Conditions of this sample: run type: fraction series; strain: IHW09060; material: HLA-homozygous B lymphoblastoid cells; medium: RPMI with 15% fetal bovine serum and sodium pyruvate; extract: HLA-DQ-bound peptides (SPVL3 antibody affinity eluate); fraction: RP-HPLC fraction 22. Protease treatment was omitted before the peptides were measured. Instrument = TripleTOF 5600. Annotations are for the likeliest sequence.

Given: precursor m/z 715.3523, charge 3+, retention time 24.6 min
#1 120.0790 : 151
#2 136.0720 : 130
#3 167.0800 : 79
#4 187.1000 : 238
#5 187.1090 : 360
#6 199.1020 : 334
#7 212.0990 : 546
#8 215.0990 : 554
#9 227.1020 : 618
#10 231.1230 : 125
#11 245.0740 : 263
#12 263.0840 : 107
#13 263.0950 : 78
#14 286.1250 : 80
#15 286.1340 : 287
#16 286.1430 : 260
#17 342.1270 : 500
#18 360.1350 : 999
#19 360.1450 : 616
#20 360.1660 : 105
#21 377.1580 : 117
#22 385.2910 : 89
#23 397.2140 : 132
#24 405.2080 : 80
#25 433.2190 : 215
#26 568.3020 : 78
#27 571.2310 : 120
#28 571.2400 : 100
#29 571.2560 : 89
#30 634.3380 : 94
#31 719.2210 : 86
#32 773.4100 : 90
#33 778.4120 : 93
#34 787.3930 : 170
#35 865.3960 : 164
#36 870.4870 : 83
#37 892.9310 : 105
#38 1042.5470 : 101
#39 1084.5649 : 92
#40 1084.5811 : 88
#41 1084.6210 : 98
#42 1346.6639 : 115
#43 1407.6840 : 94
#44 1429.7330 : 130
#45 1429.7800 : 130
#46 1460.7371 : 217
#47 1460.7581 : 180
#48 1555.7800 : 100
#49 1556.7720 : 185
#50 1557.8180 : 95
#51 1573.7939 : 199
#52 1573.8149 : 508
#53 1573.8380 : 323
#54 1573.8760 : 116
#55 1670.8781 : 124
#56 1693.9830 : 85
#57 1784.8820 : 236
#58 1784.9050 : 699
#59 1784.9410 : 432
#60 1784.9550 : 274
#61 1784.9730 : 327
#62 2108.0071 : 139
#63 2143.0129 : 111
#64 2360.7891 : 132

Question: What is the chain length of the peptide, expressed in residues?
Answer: Peptide length = 19 residues.

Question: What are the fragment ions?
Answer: 263.08 y2 | 360.15 y3 | 571.24 y5 | 215.10 b2 | 286.14 b3 | 433.22 b4 | 1084.58 b10 | 1346.66 b12 | 1460.74 b13 | 1573.79 b14 | 787.39 b14++ | 1670.88 b15 | 1784.91 b16 | 892.93 b16++ | 245.07 y2-H2O | 342.13 y3-H2O | 1555.78 b14-H2O | 1556.77 b14-NH3 | 778.41 b14-H2O++ | 187.11 a2 | 405.21 a4 | 120.08 immonium F

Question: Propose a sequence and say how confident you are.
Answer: DVAFVKHSTVFDNLPNPED
Reliability: 0.99